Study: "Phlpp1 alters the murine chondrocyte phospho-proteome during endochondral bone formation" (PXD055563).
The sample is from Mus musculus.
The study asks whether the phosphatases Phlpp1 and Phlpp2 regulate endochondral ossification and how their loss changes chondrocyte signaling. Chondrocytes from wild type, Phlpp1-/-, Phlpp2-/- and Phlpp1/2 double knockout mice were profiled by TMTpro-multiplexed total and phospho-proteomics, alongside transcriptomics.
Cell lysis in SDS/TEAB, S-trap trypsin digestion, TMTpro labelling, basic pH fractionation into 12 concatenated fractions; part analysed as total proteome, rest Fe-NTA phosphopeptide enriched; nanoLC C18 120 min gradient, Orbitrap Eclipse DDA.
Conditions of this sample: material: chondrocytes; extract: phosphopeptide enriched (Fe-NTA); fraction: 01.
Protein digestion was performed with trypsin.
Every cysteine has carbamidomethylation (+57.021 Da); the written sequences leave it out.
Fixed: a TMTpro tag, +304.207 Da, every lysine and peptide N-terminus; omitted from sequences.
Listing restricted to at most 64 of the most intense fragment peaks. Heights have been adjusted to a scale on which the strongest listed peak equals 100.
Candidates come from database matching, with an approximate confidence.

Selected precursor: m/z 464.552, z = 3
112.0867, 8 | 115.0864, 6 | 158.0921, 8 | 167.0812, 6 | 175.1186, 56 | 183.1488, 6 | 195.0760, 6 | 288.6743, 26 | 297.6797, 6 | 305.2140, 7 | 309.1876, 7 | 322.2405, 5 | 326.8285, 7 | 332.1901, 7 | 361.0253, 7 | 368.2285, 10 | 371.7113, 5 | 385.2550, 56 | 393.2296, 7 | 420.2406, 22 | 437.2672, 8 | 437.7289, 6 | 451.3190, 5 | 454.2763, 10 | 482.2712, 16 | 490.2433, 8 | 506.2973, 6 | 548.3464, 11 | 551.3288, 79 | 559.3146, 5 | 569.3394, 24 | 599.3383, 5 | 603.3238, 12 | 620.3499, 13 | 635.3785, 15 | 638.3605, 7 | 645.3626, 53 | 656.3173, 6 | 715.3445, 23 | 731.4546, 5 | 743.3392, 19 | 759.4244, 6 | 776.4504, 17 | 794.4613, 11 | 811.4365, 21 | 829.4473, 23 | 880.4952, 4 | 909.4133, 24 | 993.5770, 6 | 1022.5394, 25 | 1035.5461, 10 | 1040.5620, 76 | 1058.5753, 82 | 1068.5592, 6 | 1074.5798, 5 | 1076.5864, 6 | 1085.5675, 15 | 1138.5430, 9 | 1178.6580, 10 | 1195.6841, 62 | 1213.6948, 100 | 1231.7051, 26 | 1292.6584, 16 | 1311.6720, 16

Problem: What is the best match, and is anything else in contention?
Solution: DRS(+79.97)PS(+79.97)PLR
Estimated confidence: 99%

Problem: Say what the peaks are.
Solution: 551.3288 y5-H3PO4, 175.1186 y1, 385.2550 y3, 645.3626 b3-H3PO4, 288.6743 b2^2, 909.4133 b5-H3PO4, 715.3445 a3, 420.2406 b1, 743.3392 b3, 548.3464 a2, 454.2763 y4-H3PO4, 368.2285 y3-NH3, 158.0921 y1-NH3, 112.0867 immonium R-NH3, 305.2140 cleaved tag, 371.7113 b4-H3PO4^2, 559.3146 b2-NH3

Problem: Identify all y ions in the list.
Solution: y1 and y3.

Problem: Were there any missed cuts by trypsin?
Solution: 1 skipped, after R2.

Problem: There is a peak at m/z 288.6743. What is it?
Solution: The signal at m/z 288.6743 is annotated b2^2: the first 2 residues (DR), charge 2+.